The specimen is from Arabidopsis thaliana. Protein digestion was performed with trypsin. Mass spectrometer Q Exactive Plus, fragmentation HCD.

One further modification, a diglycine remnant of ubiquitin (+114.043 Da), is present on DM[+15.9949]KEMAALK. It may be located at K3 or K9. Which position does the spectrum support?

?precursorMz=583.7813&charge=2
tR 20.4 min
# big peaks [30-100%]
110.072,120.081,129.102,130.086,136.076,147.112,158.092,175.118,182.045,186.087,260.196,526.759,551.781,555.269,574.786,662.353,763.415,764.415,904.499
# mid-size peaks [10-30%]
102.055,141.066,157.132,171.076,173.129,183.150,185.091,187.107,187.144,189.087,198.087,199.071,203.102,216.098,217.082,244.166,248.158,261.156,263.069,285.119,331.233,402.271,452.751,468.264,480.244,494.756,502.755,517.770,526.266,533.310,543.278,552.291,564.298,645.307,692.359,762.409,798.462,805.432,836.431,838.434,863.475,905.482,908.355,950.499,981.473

What is seen for y1 at 147.112, y2 at 260.196 and y6 at 662.353 fits K3 and does not fit K9. The modified residue is K3: DM[+15.9949]K[+114.0429]EMAALK.

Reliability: very strong
Assignments: 102.06 -> imm(E) | 129.10 -> y1-H2O | 130.09 -> y1-NH3 | 147.11 -> y1 | 199.07 -> b2-CH4SO | 260.20 -> y2 | 263.07 -> b2 | 331.23 -> y3 | 402.27 -> y4 | 452.75 -> y7(2+) | 526.27 -> y8(2+) | 533.31 -> y5 | 551.78 -> parent-CH4SO(2+) | 662.35 -> y6